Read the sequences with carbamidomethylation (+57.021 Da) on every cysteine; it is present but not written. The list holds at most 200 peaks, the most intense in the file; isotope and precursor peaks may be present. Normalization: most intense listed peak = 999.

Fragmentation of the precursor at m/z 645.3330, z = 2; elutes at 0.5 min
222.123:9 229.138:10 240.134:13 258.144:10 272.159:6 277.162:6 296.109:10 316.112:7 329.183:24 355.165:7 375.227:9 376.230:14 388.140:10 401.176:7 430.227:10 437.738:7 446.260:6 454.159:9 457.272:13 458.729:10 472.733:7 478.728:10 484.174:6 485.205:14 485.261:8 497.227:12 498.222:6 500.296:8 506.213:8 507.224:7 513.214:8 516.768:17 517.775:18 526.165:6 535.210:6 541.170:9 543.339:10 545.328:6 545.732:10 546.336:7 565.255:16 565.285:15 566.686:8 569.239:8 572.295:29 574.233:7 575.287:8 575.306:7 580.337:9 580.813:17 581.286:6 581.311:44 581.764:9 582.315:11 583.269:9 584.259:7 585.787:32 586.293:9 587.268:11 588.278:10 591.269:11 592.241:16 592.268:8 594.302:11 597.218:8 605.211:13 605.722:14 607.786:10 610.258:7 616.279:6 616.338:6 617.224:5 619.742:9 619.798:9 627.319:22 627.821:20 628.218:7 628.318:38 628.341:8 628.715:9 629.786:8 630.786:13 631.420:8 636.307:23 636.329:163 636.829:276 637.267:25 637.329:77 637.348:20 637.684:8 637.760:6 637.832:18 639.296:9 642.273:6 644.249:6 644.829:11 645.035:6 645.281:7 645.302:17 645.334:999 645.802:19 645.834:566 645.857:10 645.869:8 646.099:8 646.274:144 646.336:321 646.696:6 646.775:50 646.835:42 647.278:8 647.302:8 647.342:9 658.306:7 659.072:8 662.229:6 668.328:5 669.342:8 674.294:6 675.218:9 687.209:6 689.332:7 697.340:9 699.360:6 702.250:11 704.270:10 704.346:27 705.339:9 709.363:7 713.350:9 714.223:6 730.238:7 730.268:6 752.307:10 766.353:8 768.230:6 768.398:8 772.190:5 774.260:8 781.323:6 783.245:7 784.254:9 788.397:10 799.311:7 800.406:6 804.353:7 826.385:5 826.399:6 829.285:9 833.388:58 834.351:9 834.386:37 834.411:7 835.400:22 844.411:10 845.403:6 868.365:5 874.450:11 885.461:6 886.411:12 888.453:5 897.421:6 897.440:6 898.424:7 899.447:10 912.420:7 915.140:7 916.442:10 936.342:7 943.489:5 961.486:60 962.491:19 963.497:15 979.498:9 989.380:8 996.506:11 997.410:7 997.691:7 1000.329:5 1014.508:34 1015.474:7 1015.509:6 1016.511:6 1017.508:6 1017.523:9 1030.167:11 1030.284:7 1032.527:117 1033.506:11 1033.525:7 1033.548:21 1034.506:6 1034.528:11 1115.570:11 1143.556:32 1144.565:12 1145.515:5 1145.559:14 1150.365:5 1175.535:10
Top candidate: EKAKEEEAVEK 99%
Molecular formula: C54H92N14O22
Calculated mass: 1288.6511 Da
Matched intensity: 57%
Bonds covered: 10 of 10
Measured neutral mass: 1288.651 Da
Residues the ladder does not order: none
Fragment annotation:
* 375.227 = y3
* 446.260 = y4
* 575.306 = y5
* 704.346 = y6
* 833.388 = y7
* 961.486 = y8
* 1032.527 = y9
* 516.768 = y9^2
* 580.813 = y10^2
* 258.144 = b2
* 329.183 = b3
* 457.272 = b4
* 844.411 = b7
* 1014.508 = b9
* 1143.556 = b10
* 943.489 = y8-H2O
* 472.733 = y8-NH3^2
* 572.295 = y10-NH3^2
* 240.134 = b2-H2O
* 697.340 = b6-H2O
* 826.399 = b7-H2O
* 897.440 = b8-H2O
* 898.424 = b8-NH3
* 996.506 = b9-H2O
* 636.329 = precursor-H2O^2
* 636.829 = precursor-NH3^2
* 645.334 = precursor^2
* 637.329 = precursor-NH3^2 isotope
* 645.834 = precursor^2 isotope
* 834.386 = y7 isotope
* 962.491 = y8 isotope
* 963.497 = y8 2nd isotope
* 1015.509 = b9 isotope
* 1016.511 = b9 2nd isotope
* 1017.508 = b9 3rd isotope
* 1033.525 = y9 isotope
* 1144.565 = b10 isotope
* 1145.559 = b10 2nd isotope

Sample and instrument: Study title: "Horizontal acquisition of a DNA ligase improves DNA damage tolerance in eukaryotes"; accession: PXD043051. Sample origin: Adineta vaga. Sample conditions: material: whole animal soluble protein extract. The digestion used trypsin. Measurements were performed with timsTOF Pro as the instrument.